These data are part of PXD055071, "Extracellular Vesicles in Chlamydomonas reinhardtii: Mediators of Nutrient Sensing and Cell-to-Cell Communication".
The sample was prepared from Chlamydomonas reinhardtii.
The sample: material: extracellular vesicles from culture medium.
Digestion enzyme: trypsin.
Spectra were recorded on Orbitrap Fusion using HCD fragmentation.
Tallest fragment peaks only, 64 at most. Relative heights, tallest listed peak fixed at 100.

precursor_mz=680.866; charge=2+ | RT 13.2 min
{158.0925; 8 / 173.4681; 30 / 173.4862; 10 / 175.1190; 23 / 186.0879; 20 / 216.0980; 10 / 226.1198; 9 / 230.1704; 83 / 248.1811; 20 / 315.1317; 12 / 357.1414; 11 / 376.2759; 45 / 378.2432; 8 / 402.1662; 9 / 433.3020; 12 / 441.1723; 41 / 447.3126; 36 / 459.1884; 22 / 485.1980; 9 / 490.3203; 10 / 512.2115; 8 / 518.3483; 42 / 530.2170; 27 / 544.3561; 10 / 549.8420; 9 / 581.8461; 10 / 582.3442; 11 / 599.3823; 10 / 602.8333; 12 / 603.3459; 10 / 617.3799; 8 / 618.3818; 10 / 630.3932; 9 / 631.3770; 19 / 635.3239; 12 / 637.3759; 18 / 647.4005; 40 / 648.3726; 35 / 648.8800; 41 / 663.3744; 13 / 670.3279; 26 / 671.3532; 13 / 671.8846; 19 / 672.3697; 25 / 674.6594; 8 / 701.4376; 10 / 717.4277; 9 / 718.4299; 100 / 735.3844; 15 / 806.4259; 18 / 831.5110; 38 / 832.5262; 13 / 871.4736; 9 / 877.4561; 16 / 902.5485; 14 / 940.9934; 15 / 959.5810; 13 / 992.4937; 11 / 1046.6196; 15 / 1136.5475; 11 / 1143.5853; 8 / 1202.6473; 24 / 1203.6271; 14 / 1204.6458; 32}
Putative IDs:
1. [+42.0106]-SGQSGAIAEAAK[+229.1629] 99%
Modifications: acetylation on the N-terminus and a TMT 6/10/11-plex tag on K12
Chemical formula: C54[13C]4H98N15[15N]O21
Calculated monoisotopic mass: 1359.7197 Da
Matched intensity: 44%
Backbone bonds with an ion: 9 of 11
Protein match: Profilin (CHLRE_16g664400v5, A8JFA1)
Position in protein: 2-13
Organism: Chlamydomonas reinhardtii
Precursor neutral mass: 1359.717 Da
Order not fixed by the main ion series: S1-Q3
Ions assigned: {"216.0980": "internal-SGA", "230.1704": "cleaved tag", "315.1317": "b3", "376.2759": "y1", "402.1662": "b4", "441.1723": "b5-H2O", "447.3126": "y2", "459.1884": "b5", "512.2115": "b6-H2O", "518.3483": "y3", "530.2170": "b6", "647.4005": "y4", "718.4299": "y5", "831.5110": "y6", "902.5485": "y7", "959.5810": "y8", "1046.6196": "y9"}